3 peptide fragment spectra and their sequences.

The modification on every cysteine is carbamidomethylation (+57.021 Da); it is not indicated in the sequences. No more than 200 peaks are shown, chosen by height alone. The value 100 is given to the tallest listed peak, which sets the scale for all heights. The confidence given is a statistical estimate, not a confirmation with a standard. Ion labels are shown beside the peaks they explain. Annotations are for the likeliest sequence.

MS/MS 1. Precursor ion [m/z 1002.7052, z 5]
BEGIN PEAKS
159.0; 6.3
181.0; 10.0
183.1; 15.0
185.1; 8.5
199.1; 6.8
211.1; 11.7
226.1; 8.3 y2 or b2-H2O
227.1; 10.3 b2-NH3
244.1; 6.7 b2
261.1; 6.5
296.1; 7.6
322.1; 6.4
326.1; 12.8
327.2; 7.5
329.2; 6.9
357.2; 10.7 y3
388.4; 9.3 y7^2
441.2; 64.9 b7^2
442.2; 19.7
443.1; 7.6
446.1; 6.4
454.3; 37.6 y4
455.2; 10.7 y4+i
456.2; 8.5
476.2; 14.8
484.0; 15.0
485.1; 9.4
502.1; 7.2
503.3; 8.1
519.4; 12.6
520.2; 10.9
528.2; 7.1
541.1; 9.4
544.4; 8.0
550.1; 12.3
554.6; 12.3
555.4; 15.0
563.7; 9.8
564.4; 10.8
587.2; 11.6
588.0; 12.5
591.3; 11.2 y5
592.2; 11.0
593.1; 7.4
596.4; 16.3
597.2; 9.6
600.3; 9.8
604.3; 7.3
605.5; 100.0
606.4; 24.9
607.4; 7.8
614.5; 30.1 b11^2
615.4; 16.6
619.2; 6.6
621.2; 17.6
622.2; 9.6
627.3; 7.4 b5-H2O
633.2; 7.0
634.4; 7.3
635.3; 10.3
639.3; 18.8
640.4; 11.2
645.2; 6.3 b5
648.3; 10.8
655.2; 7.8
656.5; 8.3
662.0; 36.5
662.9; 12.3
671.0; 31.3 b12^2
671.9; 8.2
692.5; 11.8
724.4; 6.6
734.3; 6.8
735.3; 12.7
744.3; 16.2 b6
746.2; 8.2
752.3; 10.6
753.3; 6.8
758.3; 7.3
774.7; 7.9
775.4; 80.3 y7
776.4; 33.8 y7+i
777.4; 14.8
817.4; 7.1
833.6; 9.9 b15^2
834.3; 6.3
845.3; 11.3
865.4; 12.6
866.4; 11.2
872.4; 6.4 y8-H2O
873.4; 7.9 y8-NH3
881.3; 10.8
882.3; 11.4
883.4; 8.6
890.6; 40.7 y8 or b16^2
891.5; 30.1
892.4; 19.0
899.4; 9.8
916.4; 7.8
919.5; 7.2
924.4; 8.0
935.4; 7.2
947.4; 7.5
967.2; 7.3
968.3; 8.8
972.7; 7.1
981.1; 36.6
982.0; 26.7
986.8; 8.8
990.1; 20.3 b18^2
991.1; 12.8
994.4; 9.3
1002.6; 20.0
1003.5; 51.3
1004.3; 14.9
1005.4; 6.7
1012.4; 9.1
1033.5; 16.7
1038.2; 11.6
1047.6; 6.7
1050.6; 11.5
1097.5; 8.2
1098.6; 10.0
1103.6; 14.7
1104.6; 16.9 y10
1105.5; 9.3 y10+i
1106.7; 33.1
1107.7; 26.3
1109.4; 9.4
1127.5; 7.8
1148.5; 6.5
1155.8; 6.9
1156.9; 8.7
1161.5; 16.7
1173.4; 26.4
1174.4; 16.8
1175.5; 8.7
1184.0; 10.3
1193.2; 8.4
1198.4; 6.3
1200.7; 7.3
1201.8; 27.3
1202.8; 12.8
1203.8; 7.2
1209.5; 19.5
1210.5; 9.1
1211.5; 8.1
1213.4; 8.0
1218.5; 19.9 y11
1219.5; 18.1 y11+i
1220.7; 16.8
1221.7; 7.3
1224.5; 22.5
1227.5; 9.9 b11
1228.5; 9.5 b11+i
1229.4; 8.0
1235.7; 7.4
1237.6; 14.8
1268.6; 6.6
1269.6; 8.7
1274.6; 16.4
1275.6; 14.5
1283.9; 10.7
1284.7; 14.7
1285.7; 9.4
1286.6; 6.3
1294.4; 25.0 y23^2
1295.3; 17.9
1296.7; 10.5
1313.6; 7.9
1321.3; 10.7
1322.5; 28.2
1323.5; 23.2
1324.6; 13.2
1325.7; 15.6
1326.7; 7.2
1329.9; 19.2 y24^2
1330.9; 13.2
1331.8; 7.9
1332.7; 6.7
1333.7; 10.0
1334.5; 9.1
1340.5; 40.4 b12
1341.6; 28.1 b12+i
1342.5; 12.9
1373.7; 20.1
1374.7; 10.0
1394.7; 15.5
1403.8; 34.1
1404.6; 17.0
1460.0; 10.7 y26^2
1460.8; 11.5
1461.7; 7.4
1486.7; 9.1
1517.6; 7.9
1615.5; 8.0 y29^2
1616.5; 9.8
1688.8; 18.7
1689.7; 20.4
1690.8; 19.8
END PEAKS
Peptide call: NEHTYVHSSATIPLDDPTLLFANAGMNQFK(+8)PIFLNTIDPSHPMAK(+8) - 99%
Elemental formula: C213[13C]12H342N54[15N]4O67S2

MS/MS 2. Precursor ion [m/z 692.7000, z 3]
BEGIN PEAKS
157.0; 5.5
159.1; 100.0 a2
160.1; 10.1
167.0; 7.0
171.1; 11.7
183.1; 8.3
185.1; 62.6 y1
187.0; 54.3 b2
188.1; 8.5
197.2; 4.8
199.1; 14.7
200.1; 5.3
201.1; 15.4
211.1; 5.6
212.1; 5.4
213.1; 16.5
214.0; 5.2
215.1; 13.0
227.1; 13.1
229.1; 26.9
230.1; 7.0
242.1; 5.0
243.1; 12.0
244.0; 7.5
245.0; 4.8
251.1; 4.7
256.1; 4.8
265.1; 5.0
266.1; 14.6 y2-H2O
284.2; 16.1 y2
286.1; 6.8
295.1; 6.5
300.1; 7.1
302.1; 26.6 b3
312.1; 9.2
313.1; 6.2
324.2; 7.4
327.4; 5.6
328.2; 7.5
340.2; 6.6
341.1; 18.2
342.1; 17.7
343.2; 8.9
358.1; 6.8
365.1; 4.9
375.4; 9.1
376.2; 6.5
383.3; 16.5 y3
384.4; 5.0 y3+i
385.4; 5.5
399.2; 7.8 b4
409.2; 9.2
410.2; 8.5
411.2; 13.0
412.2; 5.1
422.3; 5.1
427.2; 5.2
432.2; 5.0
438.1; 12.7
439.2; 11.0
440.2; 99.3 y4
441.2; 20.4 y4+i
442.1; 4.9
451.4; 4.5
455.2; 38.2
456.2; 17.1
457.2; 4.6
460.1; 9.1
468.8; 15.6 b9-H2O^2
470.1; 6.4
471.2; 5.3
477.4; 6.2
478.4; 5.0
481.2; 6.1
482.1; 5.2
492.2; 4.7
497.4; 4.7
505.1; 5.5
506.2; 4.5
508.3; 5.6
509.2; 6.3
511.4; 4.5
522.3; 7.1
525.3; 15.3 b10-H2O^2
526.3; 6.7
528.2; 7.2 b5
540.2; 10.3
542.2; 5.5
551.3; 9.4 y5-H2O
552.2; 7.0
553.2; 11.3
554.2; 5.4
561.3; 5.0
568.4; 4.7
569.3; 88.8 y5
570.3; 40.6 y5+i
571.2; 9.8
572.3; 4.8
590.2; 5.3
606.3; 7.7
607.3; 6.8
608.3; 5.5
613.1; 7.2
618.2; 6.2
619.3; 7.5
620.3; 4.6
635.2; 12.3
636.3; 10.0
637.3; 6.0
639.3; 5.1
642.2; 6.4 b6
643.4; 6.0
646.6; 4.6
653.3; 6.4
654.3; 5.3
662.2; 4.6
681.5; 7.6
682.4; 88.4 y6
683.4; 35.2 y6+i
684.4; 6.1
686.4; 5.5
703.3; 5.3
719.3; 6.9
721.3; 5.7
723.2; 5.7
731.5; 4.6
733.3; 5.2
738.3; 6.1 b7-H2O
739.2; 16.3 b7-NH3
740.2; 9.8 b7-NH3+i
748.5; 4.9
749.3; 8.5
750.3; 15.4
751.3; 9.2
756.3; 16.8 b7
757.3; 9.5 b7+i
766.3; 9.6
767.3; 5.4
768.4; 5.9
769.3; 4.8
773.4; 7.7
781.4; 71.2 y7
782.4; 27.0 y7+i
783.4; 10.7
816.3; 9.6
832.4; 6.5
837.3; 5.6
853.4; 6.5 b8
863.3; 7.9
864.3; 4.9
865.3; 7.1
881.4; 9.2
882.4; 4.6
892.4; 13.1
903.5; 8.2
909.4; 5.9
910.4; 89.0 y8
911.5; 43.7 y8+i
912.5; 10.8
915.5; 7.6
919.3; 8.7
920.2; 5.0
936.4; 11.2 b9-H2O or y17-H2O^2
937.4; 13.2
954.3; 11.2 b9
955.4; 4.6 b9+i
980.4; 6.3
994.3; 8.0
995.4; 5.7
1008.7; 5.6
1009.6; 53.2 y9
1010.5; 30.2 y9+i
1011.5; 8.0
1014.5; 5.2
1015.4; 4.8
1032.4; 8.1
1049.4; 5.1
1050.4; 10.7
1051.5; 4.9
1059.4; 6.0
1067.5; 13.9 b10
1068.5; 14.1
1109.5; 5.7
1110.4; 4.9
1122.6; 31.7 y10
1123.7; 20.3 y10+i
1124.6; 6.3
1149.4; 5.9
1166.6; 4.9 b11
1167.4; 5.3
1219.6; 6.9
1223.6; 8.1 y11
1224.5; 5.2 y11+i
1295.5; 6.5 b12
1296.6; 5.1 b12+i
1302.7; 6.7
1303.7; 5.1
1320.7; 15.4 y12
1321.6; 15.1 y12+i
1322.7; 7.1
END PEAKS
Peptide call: SVDPENNPTLVEVLEGVVR(+10) - 99%
Elemental formula: C83[13C]6H148N20[15N]4O32

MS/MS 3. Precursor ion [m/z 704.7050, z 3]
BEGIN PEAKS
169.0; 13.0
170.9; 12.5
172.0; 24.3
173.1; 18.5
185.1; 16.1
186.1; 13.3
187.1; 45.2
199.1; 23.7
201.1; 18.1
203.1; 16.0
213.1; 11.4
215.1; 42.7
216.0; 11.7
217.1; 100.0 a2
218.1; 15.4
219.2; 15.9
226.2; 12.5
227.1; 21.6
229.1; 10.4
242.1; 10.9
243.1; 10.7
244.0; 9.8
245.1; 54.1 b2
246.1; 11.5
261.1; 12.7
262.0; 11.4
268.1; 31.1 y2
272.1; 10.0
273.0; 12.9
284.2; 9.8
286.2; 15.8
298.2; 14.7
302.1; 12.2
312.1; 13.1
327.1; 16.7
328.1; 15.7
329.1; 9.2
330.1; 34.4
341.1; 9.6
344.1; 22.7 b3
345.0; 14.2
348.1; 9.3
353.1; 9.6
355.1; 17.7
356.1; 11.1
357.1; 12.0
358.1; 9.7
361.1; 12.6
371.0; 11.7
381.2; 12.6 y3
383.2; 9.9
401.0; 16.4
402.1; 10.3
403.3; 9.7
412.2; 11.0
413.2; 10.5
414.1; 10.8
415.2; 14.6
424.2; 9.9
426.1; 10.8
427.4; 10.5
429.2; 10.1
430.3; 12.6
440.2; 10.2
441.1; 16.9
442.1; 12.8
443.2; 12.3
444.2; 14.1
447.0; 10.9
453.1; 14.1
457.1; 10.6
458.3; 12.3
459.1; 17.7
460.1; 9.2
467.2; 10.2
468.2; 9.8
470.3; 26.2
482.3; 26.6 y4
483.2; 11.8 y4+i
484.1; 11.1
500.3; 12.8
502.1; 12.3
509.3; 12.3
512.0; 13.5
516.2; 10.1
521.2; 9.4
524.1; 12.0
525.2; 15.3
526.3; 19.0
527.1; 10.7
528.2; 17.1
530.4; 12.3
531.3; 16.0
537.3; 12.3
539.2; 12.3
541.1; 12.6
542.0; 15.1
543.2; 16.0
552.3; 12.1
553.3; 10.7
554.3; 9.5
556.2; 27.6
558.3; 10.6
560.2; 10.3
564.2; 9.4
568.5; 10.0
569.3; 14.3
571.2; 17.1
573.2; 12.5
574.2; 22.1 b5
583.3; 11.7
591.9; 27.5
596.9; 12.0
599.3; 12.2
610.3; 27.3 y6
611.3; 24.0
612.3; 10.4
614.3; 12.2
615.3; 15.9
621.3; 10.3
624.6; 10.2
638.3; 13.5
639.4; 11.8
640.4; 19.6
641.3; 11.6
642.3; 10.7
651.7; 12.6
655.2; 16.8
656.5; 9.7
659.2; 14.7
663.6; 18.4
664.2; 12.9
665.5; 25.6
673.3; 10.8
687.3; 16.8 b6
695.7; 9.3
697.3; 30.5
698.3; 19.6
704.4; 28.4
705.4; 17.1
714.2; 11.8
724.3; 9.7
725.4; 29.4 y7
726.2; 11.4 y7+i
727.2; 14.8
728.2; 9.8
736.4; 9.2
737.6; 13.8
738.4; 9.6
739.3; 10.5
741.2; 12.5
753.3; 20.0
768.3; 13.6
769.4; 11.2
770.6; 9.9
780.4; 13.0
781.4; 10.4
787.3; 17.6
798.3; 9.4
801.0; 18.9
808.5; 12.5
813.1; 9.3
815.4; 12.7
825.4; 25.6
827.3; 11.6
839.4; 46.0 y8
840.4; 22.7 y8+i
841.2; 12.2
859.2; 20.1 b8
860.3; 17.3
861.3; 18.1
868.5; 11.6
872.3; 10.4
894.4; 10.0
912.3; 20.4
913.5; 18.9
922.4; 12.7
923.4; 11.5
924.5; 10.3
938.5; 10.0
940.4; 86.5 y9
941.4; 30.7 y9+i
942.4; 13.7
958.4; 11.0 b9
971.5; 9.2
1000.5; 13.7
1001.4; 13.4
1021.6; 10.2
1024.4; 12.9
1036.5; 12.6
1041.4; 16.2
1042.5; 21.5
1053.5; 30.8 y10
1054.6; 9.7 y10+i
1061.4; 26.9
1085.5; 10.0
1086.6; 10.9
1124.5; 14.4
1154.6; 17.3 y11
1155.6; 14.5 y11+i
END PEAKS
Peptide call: MLVDDIGDVTITNDGATILK(+8) - 99%
Elemental formula: C84[13C]6H154N20[15N]2O33S

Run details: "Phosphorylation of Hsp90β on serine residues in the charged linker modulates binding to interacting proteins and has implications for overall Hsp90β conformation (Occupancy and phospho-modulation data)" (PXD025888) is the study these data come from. The sample comes from Homo sapiens. Instrument for these spectra: Orbitrap Fusion. The fragment scans are low resolution (about ±0.5 m/z).